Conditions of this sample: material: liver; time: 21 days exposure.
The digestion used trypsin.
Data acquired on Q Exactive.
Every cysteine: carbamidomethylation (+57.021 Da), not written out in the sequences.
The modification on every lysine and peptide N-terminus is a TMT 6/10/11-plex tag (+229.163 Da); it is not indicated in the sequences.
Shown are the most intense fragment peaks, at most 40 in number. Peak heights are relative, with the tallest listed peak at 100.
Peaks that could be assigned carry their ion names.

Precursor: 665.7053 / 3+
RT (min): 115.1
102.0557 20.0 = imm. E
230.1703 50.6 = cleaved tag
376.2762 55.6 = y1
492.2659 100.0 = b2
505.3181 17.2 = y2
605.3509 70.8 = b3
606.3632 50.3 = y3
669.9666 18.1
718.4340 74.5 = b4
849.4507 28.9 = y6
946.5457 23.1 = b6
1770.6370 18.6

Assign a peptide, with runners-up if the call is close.
FDLILDSIGGETEK, 0.99

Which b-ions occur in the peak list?
b2, b3, b4 and b6.